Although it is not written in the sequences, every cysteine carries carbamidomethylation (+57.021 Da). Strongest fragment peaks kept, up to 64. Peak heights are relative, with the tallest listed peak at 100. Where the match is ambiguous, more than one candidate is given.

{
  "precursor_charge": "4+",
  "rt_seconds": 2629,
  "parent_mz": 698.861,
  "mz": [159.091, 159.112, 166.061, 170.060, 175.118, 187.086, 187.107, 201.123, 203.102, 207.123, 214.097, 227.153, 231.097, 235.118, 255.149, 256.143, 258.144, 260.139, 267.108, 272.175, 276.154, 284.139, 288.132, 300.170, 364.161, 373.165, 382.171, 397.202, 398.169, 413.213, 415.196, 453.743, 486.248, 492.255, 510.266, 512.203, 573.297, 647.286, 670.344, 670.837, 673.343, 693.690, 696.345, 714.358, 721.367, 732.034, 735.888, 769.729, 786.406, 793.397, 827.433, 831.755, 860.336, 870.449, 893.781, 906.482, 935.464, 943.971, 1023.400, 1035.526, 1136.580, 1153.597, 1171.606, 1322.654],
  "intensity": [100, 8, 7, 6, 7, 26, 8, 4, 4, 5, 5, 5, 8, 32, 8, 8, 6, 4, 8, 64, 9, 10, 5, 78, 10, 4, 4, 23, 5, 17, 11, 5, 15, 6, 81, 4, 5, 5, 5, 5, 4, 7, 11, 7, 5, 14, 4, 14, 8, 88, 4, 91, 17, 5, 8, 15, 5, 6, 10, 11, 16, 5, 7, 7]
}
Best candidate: LWWLDLKSGAQATWTELPWPHEK
Confidence: confident
Modified residues: none
Calculated mass: 2791.4122 Da
Cleavages seen: 14 of 22
Order taken from the database: L6-T13, E22-K23
Annotated peaks:
m/z 159.09: imm(W)
m/z 203.10: internal TE-CO
m/z 207.12: internal PH-CO
m/z 231.10: internal TE
m/z 235.12: internal PH
m/z 256.14: internal PW-CO
m/z 258.14: y2-H2O
m/z 260.14: internal TW-CO
m/z 267.11: internal HE
m/z 272.18: a2
m/z 276.15: y2
m/z 284.14: internal PW
m/z 288.13: internal TW
m/z 300.17: b2
m/z 364.16: internal PHE
m/z 373.17: internal WW
m/z 397.20: y6++
m/z 413.21: y3
m/z 415.20: internal WLD
m/z 453.74: y7++
m/z 486.25: b3
m/z 492.26: y4-H2O
m/z 510.27: y4
m/z 693.69: y18+++
m/z 696.35: y5
m/z 714.36: b5
m/z 732.03: y19+++
m/z 735.89: b13++
m/z 769.73: y20+++
m/z 793.40: y6
m/z 831.76: y21+++
m/z 870.45: b15-H2O++
m/z 893.78: y22+++
m/z 906.48: y7
m/z 935.46: b16-NH3++
m/z 943.97: b16++
m/z 1035.53: y8
m/z 1136.58: y9
m/z 1153.60: b10-NH3
m/z 1322.65: y10

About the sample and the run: Sample conditions: material: plasma. Enzyme used for proteolysis: trypsin. MS/MS fragmentation: HCD.